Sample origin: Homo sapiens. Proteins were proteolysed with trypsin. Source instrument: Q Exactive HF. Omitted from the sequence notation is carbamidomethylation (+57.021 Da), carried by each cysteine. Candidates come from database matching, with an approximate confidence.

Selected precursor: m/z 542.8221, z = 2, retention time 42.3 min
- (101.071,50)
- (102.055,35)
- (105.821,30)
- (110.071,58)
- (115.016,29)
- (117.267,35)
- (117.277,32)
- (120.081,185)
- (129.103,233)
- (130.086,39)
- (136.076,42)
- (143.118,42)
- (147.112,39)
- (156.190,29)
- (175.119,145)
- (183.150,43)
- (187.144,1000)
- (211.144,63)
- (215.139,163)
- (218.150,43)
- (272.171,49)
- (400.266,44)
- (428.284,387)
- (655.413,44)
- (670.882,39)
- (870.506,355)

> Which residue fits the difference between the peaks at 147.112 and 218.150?
Gap: 71.038 | Match: alanine (A) | Residue mass: 71.037

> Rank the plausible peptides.
TLGSANLPLAK
Estimated confidence: high, 99%

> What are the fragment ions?
147.11 y1 | 218.15 y2 | 428.28 y4 | 655.41 y6 | 870.51 y9 | 215.14 b2 | 129.10 y1-H2O | 130.09 y1-NH3 | 187.14 a2 | 183.15 LP-CO internal | 211.14 LP internal

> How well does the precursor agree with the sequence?
Calc. m/z 542.8217, error +0.8 ppm.

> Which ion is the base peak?
That's a2 at m/z 187.144, in other words the first 2 residues (TL), charge 1+, minus CO.